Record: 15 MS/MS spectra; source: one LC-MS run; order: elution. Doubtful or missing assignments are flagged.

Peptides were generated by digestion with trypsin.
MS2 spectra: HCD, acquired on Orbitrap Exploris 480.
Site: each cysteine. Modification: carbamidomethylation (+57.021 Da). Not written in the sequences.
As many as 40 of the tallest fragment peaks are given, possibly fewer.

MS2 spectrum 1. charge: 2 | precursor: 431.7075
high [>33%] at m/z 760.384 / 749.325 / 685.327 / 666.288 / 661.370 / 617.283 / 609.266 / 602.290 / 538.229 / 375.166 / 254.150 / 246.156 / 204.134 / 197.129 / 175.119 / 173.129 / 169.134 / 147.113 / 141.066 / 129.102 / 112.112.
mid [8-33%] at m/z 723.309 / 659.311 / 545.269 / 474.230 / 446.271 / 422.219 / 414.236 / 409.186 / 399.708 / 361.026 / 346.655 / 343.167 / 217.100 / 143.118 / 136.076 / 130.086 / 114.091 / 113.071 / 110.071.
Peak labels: 112.11 -> a1, 169.13 -> a2, 175.12 -> y1, 197.13 -> b2, 254.15 -> b3, 399.71 -> parent-CH4SO++, 409.19 -> y3, 474.23 -> y4-CH4SO, 538.23 -> y4, 545.27 -> y5-CH4SO, 602.29 -> y6-CH4SO, 609.27 -> y5, 659.31 -> y7-CH4SO, 666.29 -> y6, 723.31 -> y7
What it could be:
- [Delta:H(2)C(2)]-LGGAEM[Oxidation]SR (65%)
Precursor neutral mass: 861.400 Da

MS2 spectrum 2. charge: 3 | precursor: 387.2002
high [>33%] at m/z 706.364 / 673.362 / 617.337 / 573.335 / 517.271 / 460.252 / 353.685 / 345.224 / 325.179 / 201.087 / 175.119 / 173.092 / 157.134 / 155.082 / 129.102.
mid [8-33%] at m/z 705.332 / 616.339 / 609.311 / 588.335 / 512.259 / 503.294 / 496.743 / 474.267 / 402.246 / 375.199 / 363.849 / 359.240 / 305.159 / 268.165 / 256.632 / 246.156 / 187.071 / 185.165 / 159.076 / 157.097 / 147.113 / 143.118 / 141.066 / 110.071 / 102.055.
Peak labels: 102.06 -> immonium E, 110.07 -> immonium H, 159.08 -> a2, 175.12 -> y1, 187.07 -> b2, 246.16 -> y2, 256.63 -> y4++, 268.17 -> internal-PGL, 305.16 -> y5++, 325.18 -> y9+++, 353.69 -> y6++, 375.20 -> y3, 512.26 -> y4, 609.31 -> y5, 706.36 -> y6
What it could be:
- ADPGLPPHEAR (99%)
Mods: none | Precursor neutral mass: 1158.579 Da | Order taken from the database: A1-D2, P3-L5

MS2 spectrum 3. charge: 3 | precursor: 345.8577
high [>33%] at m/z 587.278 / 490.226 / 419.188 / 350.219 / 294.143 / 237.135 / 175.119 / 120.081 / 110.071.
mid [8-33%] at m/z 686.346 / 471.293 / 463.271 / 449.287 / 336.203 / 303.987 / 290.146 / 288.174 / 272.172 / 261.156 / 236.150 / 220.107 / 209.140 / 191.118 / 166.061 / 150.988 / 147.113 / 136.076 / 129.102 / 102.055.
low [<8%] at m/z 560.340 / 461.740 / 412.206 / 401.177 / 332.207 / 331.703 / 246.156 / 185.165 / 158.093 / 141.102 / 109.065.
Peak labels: 102.06 -> immonium E, 110.07 -> immonium H, 158.09 -> y1-NH3, 175.12 -> y1, 185.17 -> a2, 209.14 -> internal-VH-CO, 237.14 -> internal-VH, 290.15 -> y2, 294.14 -> y5++, 332.21 -> b3-H2O, 336.20 -> internal-VHV, 350.22 -> b3, 401.18 -> y3-H2O, 412.21 -> y7++, 419.19 -> y3, 449.29 -> b4, 461.74 -> y8++, 490.23 -> y4, 587.28 -> y5, 686.35 -> y6
What it could be:
- IVHVPAEDR (99%)
Mods: none | Precursor neutral mass: 1034.551 Da | Order taken from the database: none

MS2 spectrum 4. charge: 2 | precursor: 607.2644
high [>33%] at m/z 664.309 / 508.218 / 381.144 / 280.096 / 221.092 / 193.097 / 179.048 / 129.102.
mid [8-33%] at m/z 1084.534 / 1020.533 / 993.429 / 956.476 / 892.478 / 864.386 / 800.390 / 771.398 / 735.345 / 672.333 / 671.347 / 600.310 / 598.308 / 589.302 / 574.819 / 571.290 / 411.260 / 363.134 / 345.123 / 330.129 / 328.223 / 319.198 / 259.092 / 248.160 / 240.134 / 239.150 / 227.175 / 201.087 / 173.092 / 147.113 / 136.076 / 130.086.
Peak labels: 136.08 -> immonium Y, 193.10 -> a2, 221.09 -> b2, 330.13 -> internal-EEA, 508.22 -> y4, 600.31 -> y6-CH4SO, 664.31 -> y6, 671.35 -> y7-CH4SO, 735.35 -> y7, 800.39 -> y8-CH4SO, 864.39 -> y8, 993.43 -> y9
What it could be:
- GYEEAGVAM[Oxidation]DR (90%)
Mods: oxidation on M9 | Protein: Dihydrolipoyl dehydrogenase (lpdA, D6AXU6) | Position in protein: 275-285 | Precursor neutral mass: 1212.514 Da | Order taken from the database: G1-Y2, G6-V7, A8-R11

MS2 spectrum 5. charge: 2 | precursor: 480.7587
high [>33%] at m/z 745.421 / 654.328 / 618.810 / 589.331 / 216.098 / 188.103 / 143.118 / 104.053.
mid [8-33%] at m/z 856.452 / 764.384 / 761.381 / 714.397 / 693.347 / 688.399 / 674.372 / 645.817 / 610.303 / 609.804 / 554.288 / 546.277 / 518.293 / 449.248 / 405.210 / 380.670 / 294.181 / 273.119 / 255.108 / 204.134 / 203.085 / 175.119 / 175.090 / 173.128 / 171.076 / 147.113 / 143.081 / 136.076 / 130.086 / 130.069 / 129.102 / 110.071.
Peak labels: 175.12 -> y1, 188.10 -> a2, 216.10 -> b2, 255.11 -> b3-H2O, 273.12 -> b3, 405.21 -> y3, 518.29 -> y4, 589.33 -> y5, 688.40 -> y6, 745.42 -> y7
What it could be:
- NTGVALTER (99%)
Mods: none | Protein: Dihydrolipoyl dehydrogenase (lpdA, D6AWP2) | Position in protein: 282-290 | Precursor neutral mass: 959.503 Da | Order taken from the database: N1-T2, T7-E8

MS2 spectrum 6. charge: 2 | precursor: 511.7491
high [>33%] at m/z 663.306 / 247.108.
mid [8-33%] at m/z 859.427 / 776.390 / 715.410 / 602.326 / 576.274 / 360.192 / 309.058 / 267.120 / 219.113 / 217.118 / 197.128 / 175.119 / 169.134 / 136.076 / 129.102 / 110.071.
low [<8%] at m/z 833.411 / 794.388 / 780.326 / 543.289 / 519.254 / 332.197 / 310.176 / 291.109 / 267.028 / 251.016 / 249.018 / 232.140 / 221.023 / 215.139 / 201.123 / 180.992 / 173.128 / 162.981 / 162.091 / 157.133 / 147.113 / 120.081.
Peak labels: 136.08 -> immonium Y, 162.09 -> a1, 173.13 -> internal-IS-CO, 175.12 -> y1, 201.12 -> internal-IS, 219.11 -> a2, 247.11 -> b2, 332.20 -> a3, 360.19 -> b3, 519.25 -> y5, 576.27 -> y6, 663.31 -> y7, 776.39 -> y8, 833.41 -> y9
What it could be:
- [Delta:H(2)C(2)]-YGISGGASER (85%)
Mods: an acetaldehyde adduct on the N-terminus | Precursor neutral mass: 1021.484 Da | Order taken from the database: G6-E9

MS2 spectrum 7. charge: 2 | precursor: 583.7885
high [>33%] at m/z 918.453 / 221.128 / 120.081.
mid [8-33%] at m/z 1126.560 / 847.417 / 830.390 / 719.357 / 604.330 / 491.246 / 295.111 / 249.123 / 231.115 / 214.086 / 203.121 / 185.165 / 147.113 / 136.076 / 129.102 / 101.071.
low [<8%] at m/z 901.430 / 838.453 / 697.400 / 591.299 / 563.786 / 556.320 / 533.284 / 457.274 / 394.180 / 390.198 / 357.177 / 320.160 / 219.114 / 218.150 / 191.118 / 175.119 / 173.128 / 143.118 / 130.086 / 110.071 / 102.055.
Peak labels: 101.07 -> immonium Q, 120.08 -> immonium F, 129.10 -> y1-H2O, 130.09 -> y1-NH3, 147.11 -> y1, 191.12 -> internal-FA-CO, 219.11 -> internal-FA, 221.13 -> a2, 231.12 -> b2-H2O, 249.12 -> b2, 320.16 -> b3, 357.18 -> internal-QDL, 390.20 -> y3, 491.25 -> y4, 604.33 -> y5, 719.36 -> y6, 830.39 -> y7-NH3, 847.42 -> y7, 901.43 -> y8-NH3, 918.45 -> y8
What it could be:
- TFAQDLTNQ[Deamidated]K (80%)
- TFAQDLTN[Deamidated]QK (20%)
Too few site-determining ions to place the modification firmly.
Precursor neutral mass: 1165.562 Da

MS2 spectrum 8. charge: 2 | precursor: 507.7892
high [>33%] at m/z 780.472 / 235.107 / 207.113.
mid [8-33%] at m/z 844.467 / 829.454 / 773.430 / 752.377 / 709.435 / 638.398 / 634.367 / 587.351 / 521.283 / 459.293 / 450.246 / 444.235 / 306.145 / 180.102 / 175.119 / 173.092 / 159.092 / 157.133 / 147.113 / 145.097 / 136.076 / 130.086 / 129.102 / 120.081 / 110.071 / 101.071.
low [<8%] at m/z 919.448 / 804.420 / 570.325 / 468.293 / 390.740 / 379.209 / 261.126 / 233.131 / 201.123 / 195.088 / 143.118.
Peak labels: 110.07 -> immonium H, 120.08 -> immonium F, 129.10 -> y1-H2O, 130.09 -> y1-NH3, 147.11 -> y1, 207.11 -> a2, 235.11 -> b2, 306.15 -> b3, 379.21 -> internal-AGLH, 390.74 -> y8++, 468.29 -> y4, 638.40 -> y6, 709.44 -> y7, 780.47 -> y8
What it could be:
- SFAAGLHALK (99%)
Mods: none | Precursor neutral mass: 1013.564 Da | Order taken from the database: S1-F2, G5-L6, H7-L9

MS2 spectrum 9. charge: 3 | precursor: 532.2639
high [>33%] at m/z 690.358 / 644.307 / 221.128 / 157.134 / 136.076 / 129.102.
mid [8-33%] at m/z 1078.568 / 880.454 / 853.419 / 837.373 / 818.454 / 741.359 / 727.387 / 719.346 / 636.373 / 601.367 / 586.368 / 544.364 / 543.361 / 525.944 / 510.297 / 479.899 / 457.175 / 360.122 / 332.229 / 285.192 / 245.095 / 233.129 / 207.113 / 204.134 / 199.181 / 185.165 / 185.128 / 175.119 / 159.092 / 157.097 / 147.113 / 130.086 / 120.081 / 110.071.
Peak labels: 129.10 -> y1-H2O, 130.09 -> y1-NH3, 136.08 -> immonium Y, 147.11 -> y1, 159.09 -> immonium W, 204.13 -> y2, 285.19 -> b3, 360.12 -> internal-PM[Oxidation]D, 457.18 -> internal-PM[Oxidation]DP, 644.31 -> b6, 690.36 -> y7, 741.36 -> b7, 853.42 -> y8
What it could be:
- KGVPM[Oxidation]DPYGGSWVGK as its M+1 isotope (90%)
Mods: oxidation on M5 | Precursor neutral mass: 1593.770 Da (M+1 peak) | Order taken from the database: K1-V3, P4-D6, G9-V13

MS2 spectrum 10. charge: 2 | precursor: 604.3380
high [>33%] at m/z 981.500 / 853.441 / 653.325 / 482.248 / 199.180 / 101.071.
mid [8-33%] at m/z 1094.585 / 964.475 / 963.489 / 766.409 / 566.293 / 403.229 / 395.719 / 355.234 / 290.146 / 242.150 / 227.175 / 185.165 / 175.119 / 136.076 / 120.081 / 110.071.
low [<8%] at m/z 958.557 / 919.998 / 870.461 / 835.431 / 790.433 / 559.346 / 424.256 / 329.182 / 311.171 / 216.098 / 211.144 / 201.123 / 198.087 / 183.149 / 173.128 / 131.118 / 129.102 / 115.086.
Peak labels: 101.07 -> immonium Q, 136.08 -> immonium Y, 173.13 -> internal-SL-CO, 175.12 -> y1, 198.09 -> internal-QS-H2O, 199.18 -> a2, 201.12 -> internal-SL, 216.10 -> internal-QS, 227.18 -> b2, 242.15 -> internal-LQ, 290.15 -> y2, 311.17 -> internal-LQS-H2O, 329.18 -> internal-LQS, 355.23 -> b3, 403.23 -> y3, 424.26 -> b4-H2O, 482.25 -> y8-H2O++, 566.29 -> y4, 653.33 -> y5, 766.41 -> y6, 835.43 -> y7-H2O, 853.44 -> y7, 963.49 -> y8-H2O, 964.48 -> y8-NH3, 981.50 -> y8, 1094.59 -> y9
What it could be:
- LLQSLSYIDR (99%)
Mods: none | Protein: Small ribosomal subunit protein uS2 (rpsB, A0A2A2UDX2) | Position in protein: 43-52 | Precursor neutral mass: 1206.661 Da | Order taken from the database: none

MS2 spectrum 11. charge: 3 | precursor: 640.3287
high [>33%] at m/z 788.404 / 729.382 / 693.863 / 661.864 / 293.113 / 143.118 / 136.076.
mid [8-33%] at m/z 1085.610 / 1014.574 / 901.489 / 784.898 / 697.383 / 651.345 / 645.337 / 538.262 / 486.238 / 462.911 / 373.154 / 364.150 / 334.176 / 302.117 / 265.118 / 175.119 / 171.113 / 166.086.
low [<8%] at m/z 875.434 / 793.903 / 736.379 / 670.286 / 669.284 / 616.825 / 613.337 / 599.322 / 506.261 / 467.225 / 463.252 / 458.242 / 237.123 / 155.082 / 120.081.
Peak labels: 136.08 -> immonium Y, 143.12 -> a2, 171.11 -> b2, 175.12 -> y1, 265.12 -> internal-YE-CO, 293.11 -> internal-YE, 334.18 -> b3, 364.15 -> internal-YEA, 467.23 -> y3, 538.26 -> y4, 651.35 -> y5, 788.40 -> y6, 901.49 -> y7, 1014.57 -> y8, 1085.61 -> y9
What it could be:
- GIYEAPAMALLHLAYER as its M+1 isotope (90%)
Mods: none | Protein: Argininosuccinate synthase (argG, A0AA37BVT4) | Position in protein: 295-311 | Precursor neutral mass: 1917.964 Da (M+1 peak) | Order taken from the database: G1-I2, E4-M8, Y15-E16

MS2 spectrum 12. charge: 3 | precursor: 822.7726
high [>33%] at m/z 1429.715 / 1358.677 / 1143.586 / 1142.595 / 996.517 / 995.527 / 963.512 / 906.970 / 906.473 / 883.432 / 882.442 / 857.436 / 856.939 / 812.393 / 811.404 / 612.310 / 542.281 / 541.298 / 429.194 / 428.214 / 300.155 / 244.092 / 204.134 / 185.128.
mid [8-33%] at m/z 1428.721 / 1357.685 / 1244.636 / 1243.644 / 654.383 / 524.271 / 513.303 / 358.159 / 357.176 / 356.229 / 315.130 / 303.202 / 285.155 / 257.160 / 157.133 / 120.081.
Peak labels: 120.08 -> immonium F, 157.13 -> a2, 185.13 -> b2, 204.13 -> y2, 244.09 -> internal-DQ, 285.16 -> internal-GGGI, 300.16 -> b3, 303.20 -> y3, 315.13 -> internal-ADQ, 357.18 -> internal-DQL, 428.21 -> b4, 513.30 -> a5, 524.27 -> b5-NH3, 541.30 -> b5, 612.31 -> y6, 654.38 -> b6, 812.39 -> y8, 857.44 -> y18++, 883.43 -> y9, 906.97 -> y19++, 963.51 -> y20++, 996.52 -> y10, 1143.59 -> y11, 1244.64 -> y12, 1358.68 -> y13, 1429.72 -> y14
What it could be:
- IADQLIVGGGIANTFIAAQ[Deamidated]GHDVGK (85%)
- IADQLIVGGGIAN[Deamidated]TFIAAQGHDVGK (10%)
Too few site-determining ions to place the modification firmly.
Mods: deamidation on Q19 | Precursor neutral mass: 2465.296 Da | Order taken from the database: I1-A2, G8-I11, A18-Q19, G20-D22, G24-K25

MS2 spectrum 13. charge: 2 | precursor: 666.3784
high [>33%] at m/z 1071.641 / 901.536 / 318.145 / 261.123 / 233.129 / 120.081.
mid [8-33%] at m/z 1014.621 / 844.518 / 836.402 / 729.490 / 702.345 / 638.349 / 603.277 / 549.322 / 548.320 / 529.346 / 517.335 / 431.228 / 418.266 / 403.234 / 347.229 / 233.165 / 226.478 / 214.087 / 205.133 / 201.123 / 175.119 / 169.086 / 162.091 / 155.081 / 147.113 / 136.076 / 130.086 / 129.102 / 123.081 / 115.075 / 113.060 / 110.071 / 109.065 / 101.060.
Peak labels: 129.10 -> y1-H2O, 130.09 -> y1-NH3, 136.08 -> immonium Y, 147.11 -> y1, 162.09 -> a1, 201.12 -> internal-TV, 233.13 -> a2, 261.12 -> b2, 318.15 -> b3, 347.23 -> y3, 403.23 -> a4, 418.27 -> y4, 431.23 -> b4, 517.34 -> y5, 603.28 -> b6, 702.35 -> b7, 729.49 -> y7, 844.52 -> y8, 901.54 -> y9, 1014.62 -> y10, 1071.64 -> y11
What it could be:
- [Delta:H(2)C(2)]-YAGIGDVIVATVK (80%)
Precursor neutral mass: 1330.742 Da

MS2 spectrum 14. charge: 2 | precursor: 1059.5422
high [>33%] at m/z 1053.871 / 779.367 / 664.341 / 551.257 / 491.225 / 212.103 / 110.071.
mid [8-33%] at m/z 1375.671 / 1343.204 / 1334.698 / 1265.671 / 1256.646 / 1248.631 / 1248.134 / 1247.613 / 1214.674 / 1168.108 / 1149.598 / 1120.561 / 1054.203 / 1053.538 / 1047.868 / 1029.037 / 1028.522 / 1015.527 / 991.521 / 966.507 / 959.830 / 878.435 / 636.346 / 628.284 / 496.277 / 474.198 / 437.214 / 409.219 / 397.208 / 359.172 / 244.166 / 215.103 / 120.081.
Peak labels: 215.10 -> b2, 244.17 -> y2, 397.21 -> b4-H2O, 496.28 -> b5-H2O, 1247.61 -> y11, 1375.67 -> y13
What it could be:
- DVVTVVEGAGANLDCIM[Oxidation]LPK as its M+1 isotope (60%)
Precursor neutral mass: 2117.070 Da (M+1 peak)

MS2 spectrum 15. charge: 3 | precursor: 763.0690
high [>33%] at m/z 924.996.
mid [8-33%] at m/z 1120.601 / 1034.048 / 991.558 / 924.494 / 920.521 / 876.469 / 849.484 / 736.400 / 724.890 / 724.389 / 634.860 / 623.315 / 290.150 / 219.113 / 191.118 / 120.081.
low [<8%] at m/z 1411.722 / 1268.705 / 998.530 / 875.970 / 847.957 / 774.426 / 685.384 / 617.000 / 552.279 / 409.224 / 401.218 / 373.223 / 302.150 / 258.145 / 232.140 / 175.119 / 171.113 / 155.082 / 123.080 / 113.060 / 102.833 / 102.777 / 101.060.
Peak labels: 120.08 -> immonium F, 175.12 -> y1, 191.12 -> a2, 219.11 -> b2, 232.14 -> y2, 290.15 -> b3, 302.15 -> internal-FPG, 401.22 -> internal-PGFV, 724.39 -> y12++, 724.89 -> y12++ 13C, 875.97 -> y15++, 876.47 -> y15++ 13C, 924.49 -> y16++, 925.00 -> y16++ 13C
What it could be:
- AFAFPGFVPAYIRPLFEEGR as its M+3 isotope (90%)
Mods: none | Protein: Urocanate hydratase (hutU, A0ABY3GX94) | Position in protein: 336-355 | Precursor neutral mass: 2286.185 Da (M+3 peak) | Order taken from the database: A1-F2, G6-V8, P9-E18